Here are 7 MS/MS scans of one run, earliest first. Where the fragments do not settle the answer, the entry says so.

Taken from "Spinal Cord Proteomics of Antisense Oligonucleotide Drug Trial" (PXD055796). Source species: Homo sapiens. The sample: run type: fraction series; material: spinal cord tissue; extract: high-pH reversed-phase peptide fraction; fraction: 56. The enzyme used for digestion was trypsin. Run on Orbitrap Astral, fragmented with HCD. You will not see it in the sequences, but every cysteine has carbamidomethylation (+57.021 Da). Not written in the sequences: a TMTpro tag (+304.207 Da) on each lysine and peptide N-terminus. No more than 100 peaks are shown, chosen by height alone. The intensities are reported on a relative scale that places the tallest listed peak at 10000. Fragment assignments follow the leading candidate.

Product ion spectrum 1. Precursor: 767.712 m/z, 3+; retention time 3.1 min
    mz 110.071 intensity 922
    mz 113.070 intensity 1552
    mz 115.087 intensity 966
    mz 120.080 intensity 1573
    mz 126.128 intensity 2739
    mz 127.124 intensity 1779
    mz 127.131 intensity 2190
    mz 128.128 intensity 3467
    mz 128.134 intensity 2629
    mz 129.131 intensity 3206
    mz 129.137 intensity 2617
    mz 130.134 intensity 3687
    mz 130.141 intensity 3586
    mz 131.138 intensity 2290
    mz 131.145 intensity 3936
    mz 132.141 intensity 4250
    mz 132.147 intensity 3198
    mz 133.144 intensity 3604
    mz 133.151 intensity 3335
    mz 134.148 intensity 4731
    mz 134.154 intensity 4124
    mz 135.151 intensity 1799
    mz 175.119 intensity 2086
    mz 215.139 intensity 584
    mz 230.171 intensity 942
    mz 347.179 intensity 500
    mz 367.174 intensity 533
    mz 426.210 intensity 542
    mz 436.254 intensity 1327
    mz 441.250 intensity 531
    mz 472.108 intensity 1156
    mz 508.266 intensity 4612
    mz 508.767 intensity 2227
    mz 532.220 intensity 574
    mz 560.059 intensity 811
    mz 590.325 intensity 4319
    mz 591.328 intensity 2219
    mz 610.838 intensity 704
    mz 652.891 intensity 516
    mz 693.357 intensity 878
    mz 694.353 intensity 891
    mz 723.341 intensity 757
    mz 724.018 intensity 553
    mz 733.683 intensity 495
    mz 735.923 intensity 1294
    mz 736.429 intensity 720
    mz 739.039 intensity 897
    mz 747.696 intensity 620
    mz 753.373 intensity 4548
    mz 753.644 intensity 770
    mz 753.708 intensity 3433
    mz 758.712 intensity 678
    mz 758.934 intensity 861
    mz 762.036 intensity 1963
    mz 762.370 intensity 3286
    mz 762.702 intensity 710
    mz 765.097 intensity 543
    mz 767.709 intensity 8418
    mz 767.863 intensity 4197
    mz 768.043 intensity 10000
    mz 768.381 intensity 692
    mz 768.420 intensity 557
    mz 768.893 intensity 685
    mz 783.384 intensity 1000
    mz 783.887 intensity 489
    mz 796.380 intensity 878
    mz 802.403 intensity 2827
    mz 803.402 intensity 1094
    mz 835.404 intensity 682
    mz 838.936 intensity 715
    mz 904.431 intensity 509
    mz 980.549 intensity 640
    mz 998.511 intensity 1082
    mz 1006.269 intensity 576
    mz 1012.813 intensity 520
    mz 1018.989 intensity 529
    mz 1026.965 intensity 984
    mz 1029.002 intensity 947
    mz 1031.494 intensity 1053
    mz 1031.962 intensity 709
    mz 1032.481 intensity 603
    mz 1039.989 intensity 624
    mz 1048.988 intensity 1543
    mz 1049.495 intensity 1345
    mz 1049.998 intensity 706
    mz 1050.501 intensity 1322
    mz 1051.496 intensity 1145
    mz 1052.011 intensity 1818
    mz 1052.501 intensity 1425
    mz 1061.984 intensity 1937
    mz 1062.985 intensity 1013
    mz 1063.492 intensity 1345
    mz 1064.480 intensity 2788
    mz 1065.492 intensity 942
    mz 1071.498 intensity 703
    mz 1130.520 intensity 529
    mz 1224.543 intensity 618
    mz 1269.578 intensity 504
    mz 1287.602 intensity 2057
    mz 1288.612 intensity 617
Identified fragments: 120.08 is F immonium; 126.13 is reporter; 127.12 is reporter; 127.13 is reporter; 128.13 is reporter; 128.13 is reporter; 129.13 is reporter; 129.14 is reporter; 130.13 is reporter; 130.14 is reporter; 131.14 is reporter; 131.15 is reporter; 132.14 is reporter; 132.15 is reporter; 133.14 is reporter; 133.15 is reporter; 134.15 is reporter; 134.15 is reporter; 135.15 is reporter; 175.12 is y1; 426.21 is DGRP internal; 436.25 is b1; 508.27 is y10²⁺; 508.77 is y10²⁺+i; 590.33 is y6; 591.33 is y6+i; 693.36 is b3; 802.40 is y8; 803.40 is y8+i; 998.51 is y10-NH3; 1287.60 is y13-NH3; 1288.61 is y13-NH3+i
Match: MQEFRSSDGRPDSGGTLR via the M+1 peak
Match confidence: 0.60
Alternatives: MQ(+0.98)EFRSSDGRPDSGGTLR (0.05)

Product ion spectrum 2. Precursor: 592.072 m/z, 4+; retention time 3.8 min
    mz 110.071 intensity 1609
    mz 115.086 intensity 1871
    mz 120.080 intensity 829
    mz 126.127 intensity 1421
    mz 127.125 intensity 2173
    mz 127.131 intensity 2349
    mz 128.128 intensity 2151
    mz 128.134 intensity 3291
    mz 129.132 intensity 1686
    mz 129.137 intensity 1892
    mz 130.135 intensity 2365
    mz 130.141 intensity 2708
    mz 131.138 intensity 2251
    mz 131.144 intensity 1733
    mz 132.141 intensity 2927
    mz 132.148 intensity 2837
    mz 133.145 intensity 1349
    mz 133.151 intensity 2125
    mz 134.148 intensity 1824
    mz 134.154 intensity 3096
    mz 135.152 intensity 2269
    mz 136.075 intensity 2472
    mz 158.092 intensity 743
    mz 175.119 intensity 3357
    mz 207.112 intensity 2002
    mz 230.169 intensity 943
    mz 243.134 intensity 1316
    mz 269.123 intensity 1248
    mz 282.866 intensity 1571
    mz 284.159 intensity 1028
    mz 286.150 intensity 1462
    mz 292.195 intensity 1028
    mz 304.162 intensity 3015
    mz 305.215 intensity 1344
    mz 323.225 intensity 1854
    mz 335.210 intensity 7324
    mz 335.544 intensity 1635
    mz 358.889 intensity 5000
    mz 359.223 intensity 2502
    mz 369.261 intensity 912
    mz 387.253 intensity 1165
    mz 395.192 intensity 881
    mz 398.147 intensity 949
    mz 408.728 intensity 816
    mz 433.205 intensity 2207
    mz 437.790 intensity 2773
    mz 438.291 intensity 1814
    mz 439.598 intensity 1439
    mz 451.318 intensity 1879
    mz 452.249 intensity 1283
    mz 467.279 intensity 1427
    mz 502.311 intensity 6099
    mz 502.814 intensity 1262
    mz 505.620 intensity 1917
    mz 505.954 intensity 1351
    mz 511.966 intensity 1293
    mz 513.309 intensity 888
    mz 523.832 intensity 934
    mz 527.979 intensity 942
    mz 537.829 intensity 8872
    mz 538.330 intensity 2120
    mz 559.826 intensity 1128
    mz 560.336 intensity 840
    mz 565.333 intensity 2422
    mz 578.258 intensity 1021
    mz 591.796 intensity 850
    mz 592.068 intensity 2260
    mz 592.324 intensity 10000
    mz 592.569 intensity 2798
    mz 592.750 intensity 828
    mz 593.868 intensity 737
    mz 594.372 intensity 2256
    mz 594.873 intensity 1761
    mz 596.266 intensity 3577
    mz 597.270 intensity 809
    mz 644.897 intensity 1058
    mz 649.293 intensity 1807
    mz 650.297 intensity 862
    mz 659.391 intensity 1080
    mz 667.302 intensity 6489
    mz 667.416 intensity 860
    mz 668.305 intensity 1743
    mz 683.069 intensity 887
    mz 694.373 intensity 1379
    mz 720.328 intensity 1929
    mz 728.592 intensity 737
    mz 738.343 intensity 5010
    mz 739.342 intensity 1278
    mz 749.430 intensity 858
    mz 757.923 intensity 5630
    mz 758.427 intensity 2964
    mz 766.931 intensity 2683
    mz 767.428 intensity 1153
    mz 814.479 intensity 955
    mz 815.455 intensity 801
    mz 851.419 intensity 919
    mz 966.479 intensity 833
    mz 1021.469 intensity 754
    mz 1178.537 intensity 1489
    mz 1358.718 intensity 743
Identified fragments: 110.07 is H immonium; 126.13 is reporter; 127.13 is reporter; 127.13 is reporter; 128.13 is reporter; 128.13 is reporter; 129.13 is reporter; 129.14 is reporter; 130.14 is reporter; 130.14 is reporter; 131.14 is reporter; 131.14 is reporter; 132.14 is reporter; 132.15 is reporter; 133.15 is reporter; 133.15 is reporter; 134.15 is reporter; 134.15 is reporter; 135.15 is reporter; 136.08 is Y immonium; 158.09 is y1-NH3; 175.12 is y1; 243.13 is IE internal; 286.15 is y2-H2O; 292.20 is b2³⁺; 304.16 is y2; 305.22 is cleaved tag; 335.21 is b3³⁺; 335.54 is b3³⁺+i; 358.89 is b4³⁺; 359.22 is b4³⁺+i; 369.26 is b1²⁺; 433.21 is y3; 437.79 is b2²⁺; 438.29 is b2²⁺+i; 439.60 is b6³⁺; 467.28 is b7³⁺; 502.31 is b3²⁺; 502.81 is b3²⁺+i; 505.62 is b8³⁺; 505.95 is b8³⁺+i; 537.83 is b4²⁺; 538.33 is b4²⁺+i; 578.26 is y4-H2O; 592.07 is precursor⁴⁺; 594.37 is b5²⁺; 594.87 is b5²⁺+i; 596.27 is y4; 597.27 is y4+i; 649.29 is y5-H2O; 650.30 is y5-H2O+i; 667.30 is y5; 668.31 is y5+i; 720.33 is y6-H2O; 738.34 is y6; 739.34 is y6+i; 757.92 is b8²⁺; 758.43 is b8²⁺+i; 851.42 is y7; 1178.54 is y10
Match: KHEAIET(-18.01)DIAAYEER
Match confidence: 0.60
Alternatives: KHEAIE(-18.01)TDIAAYEER (0.25)
Protein's organism: Homo sapiens

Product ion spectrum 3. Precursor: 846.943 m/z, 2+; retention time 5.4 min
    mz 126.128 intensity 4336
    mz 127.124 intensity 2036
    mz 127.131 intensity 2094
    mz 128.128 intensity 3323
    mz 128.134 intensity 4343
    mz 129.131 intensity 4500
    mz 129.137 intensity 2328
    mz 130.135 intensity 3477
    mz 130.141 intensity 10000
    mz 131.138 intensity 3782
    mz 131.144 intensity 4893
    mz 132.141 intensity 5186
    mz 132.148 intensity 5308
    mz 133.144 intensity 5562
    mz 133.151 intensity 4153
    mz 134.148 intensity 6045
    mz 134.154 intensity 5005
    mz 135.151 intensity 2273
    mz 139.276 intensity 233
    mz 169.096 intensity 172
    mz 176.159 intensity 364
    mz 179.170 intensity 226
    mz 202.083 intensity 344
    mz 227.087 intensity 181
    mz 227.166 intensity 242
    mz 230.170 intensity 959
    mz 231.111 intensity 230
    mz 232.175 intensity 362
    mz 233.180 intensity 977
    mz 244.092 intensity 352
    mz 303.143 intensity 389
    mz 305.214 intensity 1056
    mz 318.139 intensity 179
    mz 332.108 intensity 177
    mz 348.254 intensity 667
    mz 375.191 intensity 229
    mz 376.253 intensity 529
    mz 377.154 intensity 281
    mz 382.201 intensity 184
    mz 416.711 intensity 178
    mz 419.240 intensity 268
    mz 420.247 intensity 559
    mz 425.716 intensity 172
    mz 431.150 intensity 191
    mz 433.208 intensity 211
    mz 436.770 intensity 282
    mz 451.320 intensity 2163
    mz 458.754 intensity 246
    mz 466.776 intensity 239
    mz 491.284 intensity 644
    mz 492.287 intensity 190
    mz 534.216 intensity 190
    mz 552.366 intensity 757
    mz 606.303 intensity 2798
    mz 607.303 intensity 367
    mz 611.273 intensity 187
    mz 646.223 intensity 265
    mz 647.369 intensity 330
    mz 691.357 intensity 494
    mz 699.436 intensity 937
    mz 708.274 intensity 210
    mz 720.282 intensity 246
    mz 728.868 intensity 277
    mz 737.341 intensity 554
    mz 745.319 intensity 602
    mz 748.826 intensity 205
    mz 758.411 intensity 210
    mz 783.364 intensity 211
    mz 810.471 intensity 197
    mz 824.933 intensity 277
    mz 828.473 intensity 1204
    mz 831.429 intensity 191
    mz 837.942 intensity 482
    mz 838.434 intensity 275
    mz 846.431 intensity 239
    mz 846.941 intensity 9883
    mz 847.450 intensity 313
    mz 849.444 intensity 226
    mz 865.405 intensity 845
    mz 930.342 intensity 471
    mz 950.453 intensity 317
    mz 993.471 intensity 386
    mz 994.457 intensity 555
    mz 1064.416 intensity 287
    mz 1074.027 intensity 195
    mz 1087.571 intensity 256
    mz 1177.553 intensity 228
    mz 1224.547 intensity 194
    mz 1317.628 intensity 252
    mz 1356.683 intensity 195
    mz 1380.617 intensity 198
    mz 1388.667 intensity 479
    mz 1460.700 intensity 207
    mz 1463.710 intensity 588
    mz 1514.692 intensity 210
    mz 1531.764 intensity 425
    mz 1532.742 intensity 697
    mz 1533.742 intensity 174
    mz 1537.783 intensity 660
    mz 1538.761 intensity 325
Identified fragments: 126.13 is reporter; 127.12 is reporter; 127.13 is reporter; 128.13 is reporter; 128.13 is reporter; 129.13 is reporter; 129.14 is reporter; 130.14 is reporter; 130.14 is reporter; 131.14 is reporter; 131.14 is reporter; 132.14 is reporter; 132.15 is reporter; 133.14 is reporter; 133.15 is reporter; 134.15 is reporter; 134.15 is reporter; 135.15 is reporter; 305.21 is cleaved tag; 348.25 is a1; 376.25 is b1; 451.32 is y1; 491.28 is b2; 492.29 is b2+i; 552.37 is y2; 606.30 is b3; 607.30 is b3+i; 699.44 is y3; 737.34 is b4; 810.47 is y4-H2O; 828.47 is y4; 837.94 is precursor-H2O²⁺; 846.94 is precursor²⁺; 847.45 is precursor²⁺+i; 865.41 is b5; 994.46 is b6; 1087.57 is y6; 1224.55 is b8-H2O; 1317.63 is y8
Match: ADDMQEFTK
Match confidence: 0.99
Chemical formula: C61[13C]14H119N13[15N]4O24S; Protein's organism: Homo sapiens; Termini: one end was not made by the enzyme

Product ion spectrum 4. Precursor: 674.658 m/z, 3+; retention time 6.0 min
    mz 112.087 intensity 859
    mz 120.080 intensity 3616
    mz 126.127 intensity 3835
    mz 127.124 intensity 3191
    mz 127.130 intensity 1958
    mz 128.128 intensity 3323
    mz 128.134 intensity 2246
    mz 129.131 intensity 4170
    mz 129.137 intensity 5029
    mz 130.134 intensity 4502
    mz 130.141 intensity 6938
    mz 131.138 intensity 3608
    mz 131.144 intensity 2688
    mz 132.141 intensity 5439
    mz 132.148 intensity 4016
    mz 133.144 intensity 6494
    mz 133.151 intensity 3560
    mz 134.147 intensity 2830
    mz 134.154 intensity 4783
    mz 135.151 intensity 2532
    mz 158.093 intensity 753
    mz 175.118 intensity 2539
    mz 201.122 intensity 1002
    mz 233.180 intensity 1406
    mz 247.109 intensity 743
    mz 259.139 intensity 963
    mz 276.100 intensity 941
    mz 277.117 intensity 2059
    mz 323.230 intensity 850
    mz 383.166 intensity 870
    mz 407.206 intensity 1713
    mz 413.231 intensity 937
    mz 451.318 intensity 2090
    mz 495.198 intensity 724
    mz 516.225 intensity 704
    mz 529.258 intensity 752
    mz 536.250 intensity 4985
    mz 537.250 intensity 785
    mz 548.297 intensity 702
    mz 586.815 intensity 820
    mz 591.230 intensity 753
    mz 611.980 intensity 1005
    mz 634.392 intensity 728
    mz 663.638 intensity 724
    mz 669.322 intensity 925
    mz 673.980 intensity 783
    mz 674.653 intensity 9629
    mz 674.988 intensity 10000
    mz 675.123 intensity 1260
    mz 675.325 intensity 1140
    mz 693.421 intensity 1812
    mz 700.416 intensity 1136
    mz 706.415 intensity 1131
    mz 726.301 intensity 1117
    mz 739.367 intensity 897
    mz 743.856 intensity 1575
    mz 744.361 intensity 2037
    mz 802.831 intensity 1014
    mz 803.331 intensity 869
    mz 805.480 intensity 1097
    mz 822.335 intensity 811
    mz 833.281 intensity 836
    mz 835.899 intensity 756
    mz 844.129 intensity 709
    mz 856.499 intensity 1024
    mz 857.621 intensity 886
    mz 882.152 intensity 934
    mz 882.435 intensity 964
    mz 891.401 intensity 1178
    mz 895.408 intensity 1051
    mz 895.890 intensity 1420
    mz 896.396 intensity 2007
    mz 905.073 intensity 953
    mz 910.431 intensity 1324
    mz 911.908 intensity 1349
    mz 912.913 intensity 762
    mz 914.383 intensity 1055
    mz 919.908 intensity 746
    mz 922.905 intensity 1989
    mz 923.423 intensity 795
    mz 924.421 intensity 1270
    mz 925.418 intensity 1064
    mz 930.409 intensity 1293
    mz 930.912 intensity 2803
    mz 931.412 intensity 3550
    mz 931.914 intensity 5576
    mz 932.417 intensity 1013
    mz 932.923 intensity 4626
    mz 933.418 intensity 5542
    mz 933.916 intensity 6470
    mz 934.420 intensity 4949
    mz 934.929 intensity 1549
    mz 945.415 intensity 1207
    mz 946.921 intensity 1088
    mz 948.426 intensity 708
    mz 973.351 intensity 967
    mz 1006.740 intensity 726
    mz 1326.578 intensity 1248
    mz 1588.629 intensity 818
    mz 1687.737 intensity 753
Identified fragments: 112.09 is R-NH3 immonium; 126.13 is reporter; 127.12 is reporter; 127.13 is reporter; 128.13 is reporter; 128.13 is reporter; 129.13 is reporter; 129.14 is reporter; 130.13 is reporter; 130.14 is reporter; 131.14 is reporter; 131.14 is reporter; 132.14 is reporter; 132.15 is reporter; 133.14 is reporter; 133.15 is reporter; 134.15 is reporter; 134.15 is reporter; 135.15 is reporter; 158.09 is y1-NH3; 175.12 is y1; 259.14 is y2-NH3; 407.21 is y3; 495.20 is y8²⁺; 536.25 is y4; 537.25 is y4+i; 674.65 is precursor³⁺; 674.99 is precursor³⁺+i; 675.33 is precursor³⁺+2i; 706.42 is b5; 802.83 is y15²⁺; 803.33 is y15²⁺+i; 805.48 is b6
Match: ISGGSVVEMQGDEMTR with a sodium ion in place of a proton (+21.982 Da); the site is not settled
Match confidence: 0.35

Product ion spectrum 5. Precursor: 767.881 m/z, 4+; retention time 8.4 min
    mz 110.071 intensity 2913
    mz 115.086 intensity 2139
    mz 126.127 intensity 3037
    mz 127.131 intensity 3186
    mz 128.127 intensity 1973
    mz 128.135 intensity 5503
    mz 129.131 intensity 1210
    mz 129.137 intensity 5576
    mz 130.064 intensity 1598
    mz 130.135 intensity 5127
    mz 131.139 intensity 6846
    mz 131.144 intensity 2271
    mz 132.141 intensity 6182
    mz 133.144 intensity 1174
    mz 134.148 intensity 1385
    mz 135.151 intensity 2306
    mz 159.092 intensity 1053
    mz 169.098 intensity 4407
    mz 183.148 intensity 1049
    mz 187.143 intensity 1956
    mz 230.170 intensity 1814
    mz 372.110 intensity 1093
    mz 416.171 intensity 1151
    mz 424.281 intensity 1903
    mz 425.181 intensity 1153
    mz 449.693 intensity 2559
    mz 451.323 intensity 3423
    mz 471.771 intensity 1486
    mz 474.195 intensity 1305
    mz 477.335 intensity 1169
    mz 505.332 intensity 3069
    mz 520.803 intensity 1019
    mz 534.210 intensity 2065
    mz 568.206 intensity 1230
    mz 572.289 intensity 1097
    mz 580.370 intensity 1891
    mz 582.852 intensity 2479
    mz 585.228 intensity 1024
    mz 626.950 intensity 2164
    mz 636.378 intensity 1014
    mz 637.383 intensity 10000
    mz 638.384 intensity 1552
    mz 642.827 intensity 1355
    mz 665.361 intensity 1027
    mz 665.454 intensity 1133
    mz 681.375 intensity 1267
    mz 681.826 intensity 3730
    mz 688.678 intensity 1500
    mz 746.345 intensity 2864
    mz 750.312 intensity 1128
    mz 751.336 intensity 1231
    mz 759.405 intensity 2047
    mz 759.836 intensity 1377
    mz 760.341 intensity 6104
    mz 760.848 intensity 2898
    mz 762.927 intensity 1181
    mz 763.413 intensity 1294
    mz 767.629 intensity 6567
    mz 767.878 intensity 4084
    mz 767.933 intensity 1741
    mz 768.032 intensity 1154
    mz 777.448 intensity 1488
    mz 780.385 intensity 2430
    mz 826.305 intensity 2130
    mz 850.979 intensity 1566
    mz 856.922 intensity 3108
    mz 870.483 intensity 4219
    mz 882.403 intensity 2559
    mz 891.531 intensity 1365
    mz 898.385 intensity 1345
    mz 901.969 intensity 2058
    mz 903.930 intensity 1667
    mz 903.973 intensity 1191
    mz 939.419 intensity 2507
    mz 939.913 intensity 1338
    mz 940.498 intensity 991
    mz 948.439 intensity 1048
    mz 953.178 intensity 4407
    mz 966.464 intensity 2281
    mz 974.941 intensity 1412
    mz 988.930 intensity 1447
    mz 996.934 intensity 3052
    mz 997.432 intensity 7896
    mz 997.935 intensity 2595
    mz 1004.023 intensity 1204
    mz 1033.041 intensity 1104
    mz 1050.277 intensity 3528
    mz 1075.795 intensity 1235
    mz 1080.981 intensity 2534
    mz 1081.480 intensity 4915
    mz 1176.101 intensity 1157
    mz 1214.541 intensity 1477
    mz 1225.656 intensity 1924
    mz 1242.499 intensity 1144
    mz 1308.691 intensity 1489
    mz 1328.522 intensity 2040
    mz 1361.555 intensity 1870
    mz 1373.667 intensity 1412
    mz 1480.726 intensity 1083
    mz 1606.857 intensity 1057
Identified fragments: 110.07 is H immonium; 126.13 is reporter; 127.13 is reporter; 128.13 is reporter; 128.14 is reporter; 129.13 is reporter; 129.14 is reporter; 130.14 is reporter; 131.14 is reporter; 131.14 is reporter; 132.14 is reporter; 133.14 is reporter; 134.15 is reporter; 135.15 is reporter; 159.09 is W immonium; 425.18 is ETGH internal; 451.32 is y1; 474.20 is WETG internal; 477.34 is a2; 505.33 is b2; 580.37 is y2; 637.38 is y3; 638.38 is y3+i; 665.36 is b3; 751.34 is b10-H2O²⁺; 760.34 is b10²⁺; 760.85 is b10²⁺+i; 767.63 is precursor⁴⁺; 767.88 is precursor⁴⁺+i; 780.39 is b4; 882.40 is b12²⁺; 966.46 is b5; 988.93 is b14-NH3²⁺; 997.43 is b14²⁺; 997.94 is b14²⁺+i; 1081.48 is b16²⁺
Match: TVCDWETGHEPFN(+0.98)DPALRGEK via the M+1 peak
Match confidence: 0.80
Alternatives: TVCDWETGHEPFNDPALRGEK via the M+2 peak (0.10)
Protein's organism: Homo sapiens

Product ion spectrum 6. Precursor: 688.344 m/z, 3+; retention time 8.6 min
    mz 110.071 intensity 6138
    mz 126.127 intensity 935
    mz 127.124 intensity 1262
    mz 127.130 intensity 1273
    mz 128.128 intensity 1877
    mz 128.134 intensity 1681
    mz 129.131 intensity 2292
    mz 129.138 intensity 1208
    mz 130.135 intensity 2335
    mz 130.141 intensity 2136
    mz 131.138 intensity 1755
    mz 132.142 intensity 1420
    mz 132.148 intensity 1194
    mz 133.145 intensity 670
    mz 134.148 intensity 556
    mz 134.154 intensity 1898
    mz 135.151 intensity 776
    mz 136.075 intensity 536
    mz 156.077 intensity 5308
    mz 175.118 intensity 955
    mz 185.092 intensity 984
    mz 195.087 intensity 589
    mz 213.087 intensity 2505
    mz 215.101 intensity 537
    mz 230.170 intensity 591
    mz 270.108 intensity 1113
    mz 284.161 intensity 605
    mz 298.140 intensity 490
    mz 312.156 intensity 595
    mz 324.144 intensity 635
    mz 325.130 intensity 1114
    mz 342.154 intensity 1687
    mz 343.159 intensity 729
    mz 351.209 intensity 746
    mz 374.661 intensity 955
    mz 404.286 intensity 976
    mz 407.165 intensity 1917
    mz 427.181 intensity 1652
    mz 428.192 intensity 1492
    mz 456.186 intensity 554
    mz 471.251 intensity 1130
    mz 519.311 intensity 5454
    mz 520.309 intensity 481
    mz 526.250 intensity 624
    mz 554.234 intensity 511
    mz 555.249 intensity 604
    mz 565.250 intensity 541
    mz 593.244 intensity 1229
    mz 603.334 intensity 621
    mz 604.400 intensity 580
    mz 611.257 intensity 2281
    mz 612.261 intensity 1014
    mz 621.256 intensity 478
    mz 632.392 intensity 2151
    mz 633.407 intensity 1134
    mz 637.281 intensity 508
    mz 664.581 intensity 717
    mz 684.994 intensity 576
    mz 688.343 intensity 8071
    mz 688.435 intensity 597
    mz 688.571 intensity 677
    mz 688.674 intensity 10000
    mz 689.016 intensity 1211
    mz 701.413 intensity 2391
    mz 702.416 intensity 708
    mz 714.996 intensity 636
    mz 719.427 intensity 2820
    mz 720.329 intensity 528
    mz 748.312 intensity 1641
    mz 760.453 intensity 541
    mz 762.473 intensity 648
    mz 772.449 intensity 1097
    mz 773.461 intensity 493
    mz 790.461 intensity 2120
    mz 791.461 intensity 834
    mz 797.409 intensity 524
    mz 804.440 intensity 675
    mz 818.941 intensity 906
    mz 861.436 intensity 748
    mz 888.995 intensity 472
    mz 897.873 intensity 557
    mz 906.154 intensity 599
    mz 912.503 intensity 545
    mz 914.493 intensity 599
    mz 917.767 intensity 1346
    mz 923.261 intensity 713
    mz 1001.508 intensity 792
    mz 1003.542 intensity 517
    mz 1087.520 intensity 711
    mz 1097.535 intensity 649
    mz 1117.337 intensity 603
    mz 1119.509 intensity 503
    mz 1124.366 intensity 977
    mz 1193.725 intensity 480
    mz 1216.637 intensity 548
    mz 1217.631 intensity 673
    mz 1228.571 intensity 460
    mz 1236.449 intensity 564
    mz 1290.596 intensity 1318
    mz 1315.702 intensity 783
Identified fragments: 110.07 is H immonium; 126.13 is reporter; 127.12 is reporter; 127.13 is reporter; 128.13 is reporter; 128.13 is reporter; 129.13 is reporter; 129.14 is reporter; 130.14 is reporter; 130.14 is reporter; 131.14 is reporter; 132.14 is reporter; 132.15 is reporter; 133.15 is reporter; 134.15 is reporter; 134.15 is reporter; 135.15 is reporter; 156.08 is y1; 185.09 is PD-CO internal; 195.09 is HG internal; 213.09 is PD internal; 215.10 is DV internal; 270.11 is GPD internal; 312.16 is PDV internal; 324.14 is y2-H2O; 342.15 is y2; 343.16 is y2+i; 374.66 is y6²⁺; 404.29 is b1; 407.17 is HGPD internal; 427.18 is PDVD internal; 456.19 is GPDW internal; 519.31 is b2; 526.25 is PDVDV internal; 554.23 is y4; 593.24 is y5-H2O; 604.40 is a3; 611.26 is y5; 612.26 is y5+i; 632.39 is b3; 637.28 is y11²⁺; 688.34 is precursor³⁺; 688.67 is precursor³⁺+i; 701.41 is b4-H2O; 702.42 is b4-H2O+i; 719.43 is b4; 748.31 is y6; 762.47 is a5; 772.45 is b5-H2O; 790.46 is b5; 791.46 is b5+i; 861.44 is b14²⁺; 1216.64 is b9; 1217.63 is b9+i; 1315.70 is b10
Match: VDISAPDVDVHGPDWH
Match confidence: 0.99
Chemical formula: C86[13C]7H136N22[15N]2O29; Protein's organism: Homo sapiens; Termini: one end was not made by the enzyme

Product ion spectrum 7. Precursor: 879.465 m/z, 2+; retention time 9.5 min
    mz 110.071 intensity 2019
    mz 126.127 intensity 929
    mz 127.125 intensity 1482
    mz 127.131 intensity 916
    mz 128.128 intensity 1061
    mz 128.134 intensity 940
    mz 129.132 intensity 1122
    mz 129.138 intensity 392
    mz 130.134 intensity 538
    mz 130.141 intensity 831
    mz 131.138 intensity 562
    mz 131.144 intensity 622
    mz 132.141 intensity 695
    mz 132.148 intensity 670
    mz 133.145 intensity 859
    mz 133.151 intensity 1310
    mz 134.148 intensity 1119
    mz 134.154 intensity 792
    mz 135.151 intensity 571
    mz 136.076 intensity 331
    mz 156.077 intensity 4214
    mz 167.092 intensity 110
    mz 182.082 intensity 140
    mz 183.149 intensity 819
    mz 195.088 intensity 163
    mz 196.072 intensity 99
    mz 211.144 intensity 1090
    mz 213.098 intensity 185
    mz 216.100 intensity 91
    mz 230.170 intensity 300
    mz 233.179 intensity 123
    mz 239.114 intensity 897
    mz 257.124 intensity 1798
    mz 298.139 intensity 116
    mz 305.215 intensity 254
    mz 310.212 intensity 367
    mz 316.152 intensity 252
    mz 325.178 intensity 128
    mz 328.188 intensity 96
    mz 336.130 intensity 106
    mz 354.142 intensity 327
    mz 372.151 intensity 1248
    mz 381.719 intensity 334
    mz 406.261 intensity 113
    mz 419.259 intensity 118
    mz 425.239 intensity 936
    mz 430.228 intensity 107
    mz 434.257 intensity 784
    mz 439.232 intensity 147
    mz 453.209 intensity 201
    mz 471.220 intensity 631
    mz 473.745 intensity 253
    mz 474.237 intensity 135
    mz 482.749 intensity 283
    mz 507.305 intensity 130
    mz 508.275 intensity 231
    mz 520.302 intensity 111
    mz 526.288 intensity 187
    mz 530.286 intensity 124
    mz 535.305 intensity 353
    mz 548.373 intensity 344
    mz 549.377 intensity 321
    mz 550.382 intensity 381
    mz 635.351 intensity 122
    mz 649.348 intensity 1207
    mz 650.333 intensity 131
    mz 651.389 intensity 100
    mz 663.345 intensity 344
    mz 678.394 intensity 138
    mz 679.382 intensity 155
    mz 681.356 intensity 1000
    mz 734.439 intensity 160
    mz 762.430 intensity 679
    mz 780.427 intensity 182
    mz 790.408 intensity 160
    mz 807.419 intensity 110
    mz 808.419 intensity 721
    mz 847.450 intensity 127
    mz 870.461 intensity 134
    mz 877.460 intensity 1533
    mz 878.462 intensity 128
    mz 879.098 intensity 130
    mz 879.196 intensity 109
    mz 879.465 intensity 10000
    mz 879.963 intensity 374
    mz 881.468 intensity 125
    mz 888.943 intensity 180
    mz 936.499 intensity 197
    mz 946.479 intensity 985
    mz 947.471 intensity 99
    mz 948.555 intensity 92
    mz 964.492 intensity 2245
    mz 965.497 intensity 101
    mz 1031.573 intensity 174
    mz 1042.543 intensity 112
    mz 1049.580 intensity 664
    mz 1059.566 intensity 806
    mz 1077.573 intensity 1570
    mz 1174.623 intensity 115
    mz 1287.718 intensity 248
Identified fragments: 110.07 is H immonium; 126.13 is reporter; 127.13 is reporter; 127.13 is reporter; 128.13 is reporter; 128.13 is reporter; 129.13 is reporter; 129.14 is reporter; 130.13 is reporter; 130.14 is reporter; 131.14 is reporter; 131.14 is reporter; 132.14 is reporter; 132.15 is reporter; 133.15 is reporter; 133.15 is reporter; 134.15 is reporter; 134.15 is reporter; 135.15 is reporter; 156.08 is y1; 183.15 is LP-CO internal; 211.14 is LP internal; 216.10 is TN internal; 239.11 is y2-H2O; 257.12 is y2; 298.14 is LDS-H2O internal; 305.22 is cleaved tag; 310.21 is PLV internal; 316.15 is LDS internal; 328.19 is LVD internal; 354.14 is y3-H2O; 372.15 is y3; 406.26 is a1; 425.24 is PLVD internal; 434.26 is b1; 453.21 is y4-H2O; 471.22 is y4; 507.31 is a2; 526.29 is PLVDT internal; 535.31 is b2; 649.35 is b3; 663.35 is y6-H2O; 681.36 is y6; 734.44 is a4; 762.43 is b4; 870.46 is precursor-H2O²⁺; 877.46 is b5; 878.46 is b5+i; 879.47 is precursor²⁺; 879.96 is precursor²⁺+i; 881.47 is y8; 936.50 is a6; 946.48 is b6-H2O; 947.47 is b6-NH3; 964.49 is b6; 965.50 is b6+i; 1049.58 is a7; 1059.57 is b7-H2O; 1077.57 is b7; 1174.62 is b8; 1287.72 is b9
Match: ETNLDSLPLVDTH
Match confidence: 0.99
Chemical formula: C70[13C]7H125N17[15N]2O27; Protein's organism: Homo sapiens; Termini: one end was not made by the enzyme